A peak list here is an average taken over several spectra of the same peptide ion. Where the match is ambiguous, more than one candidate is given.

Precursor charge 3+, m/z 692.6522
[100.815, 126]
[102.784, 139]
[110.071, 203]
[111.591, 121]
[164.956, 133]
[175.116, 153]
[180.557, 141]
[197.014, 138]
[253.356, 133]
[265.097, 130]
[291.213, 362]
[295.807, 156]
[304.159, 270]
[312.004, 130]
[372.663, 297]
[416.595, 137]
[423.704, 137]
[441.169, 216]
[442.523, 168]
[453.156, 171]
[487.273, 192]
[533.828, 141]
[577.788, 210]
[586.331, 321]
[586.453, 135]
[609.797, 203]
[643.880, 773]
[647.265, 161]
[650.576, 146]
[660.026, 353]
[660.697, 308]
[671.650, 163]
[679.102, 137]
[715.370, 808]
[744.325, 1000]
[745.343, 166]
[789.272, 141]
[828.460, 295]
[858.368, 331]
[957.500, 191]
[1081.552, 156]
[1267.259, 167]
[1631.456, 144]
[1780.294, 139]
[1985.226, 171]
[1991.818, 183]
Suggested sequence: (itraq4)-DINVELENM(ox)NPNNDER
Probability: 0.99
Other contenders: none
Intensity explained: 40%
Bonds covered: 10 of 15
Order not shown by the fragments: D1-N3, N8-M9, N12-D14
Assignments: y1+ (175.116) | y2+ (304.159) | y6++ (372.663) | internal-PNND (441.169) | b3+ (487.273) | b4+ (586.331) | y5+ (647.265) | b5+ (715.370) | y6+ (744.325) | b6+ (828.460) | y7+ (858.368) | b7+ (957.500)

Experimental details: Sample origin: Plasmodium falciparum. The fragmentation method was HCD.